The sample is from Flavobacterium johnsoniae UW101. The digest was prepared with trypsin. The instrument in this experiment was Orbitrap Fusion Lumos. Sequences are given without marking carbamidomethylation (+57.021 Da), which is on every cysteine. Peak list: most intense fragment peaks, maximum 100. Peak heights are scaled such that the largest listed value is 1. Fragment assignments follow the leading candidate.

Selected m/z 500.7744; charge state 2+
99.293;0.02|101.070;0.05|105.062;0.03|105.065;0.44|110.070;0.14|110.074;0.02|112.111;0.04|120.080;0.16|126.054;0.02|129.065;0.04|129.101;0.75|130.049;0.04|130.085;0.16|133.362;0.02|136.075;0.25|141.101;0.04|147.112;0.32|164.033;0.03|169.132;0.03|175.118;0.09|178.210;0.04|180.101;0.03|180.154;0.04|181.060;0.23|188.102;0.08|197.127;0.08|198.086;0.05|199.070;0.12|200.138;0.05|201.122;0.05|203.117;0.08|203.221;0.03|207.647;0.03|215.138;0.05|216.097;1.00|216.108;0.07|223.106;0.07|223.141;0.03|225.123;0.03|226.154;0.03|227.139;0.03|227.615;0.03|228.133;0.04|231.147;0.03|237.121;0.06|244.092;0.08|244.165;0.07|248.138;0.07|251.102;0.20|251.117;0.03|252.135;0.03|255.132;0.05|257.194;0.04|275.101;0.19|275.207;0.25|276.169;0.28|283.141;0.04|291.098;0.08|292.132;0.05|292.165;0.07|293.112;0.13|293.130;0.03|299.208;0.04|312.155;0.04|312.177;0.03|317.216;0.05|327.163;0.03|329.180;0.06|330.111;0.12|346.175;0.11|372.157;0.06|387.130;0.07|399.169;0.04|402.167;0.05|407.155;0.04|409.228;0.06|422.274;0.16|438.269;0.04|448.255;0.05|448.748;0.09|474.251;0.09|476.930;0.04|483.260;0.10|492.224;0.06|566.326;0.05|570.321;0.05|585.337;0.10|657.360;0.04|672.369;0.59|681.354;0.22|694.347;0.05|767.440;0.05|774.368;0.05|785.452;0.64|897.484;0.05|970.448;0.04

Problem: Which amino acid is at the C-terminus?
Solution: Lysine, symbol K.

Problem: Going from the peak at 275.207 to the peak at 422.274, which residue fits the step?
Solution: The gap equals 147.067 and corresponds to phenylalanine (F), which has a residue mass of 147.068.

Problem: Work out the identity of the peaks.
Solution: 147.11 is y1 +K, 275.21 is y2 +K, 422.27 is y3 +F, 585.34 is y4 +Y, 672.37 is y5 +S, 785.45 is y6 +I, 216.10 is b2 +SQ, 329.18 is b3 +I, 129.10 is y1-H2O, 130.09 is y1-NH3, 257.19 is y2-H2O, 767.44 is y6-H2O, 448.26 is y7-H2O²⁺, 448.75 is y7-NH3²⁺, 198.09 is b2-H2O, 199.07 is b2-NH3, 312.16 is b3-NH3, 188.10 is a2, 201.12 is int(IS), 223.11 is int(SY-CO), 251.10 is int(SY), 276.17 is int(FK), 101.07 is immonium Q, 120.08 is immonium F, 136.08 is immonium Y

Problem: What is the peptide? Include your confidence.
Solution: SQISYFKK
Probability: 0.99
Runners-up: none found

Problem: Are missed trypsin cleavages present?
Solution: 1, located after K7.

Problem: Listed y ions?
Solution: y1, y2, y3, y4, y5 and y6.

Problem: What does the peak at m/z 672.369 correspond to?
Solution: What appears at m/z 672.369 is y5, namely the last 5 residues (SYFKK), charge 1+.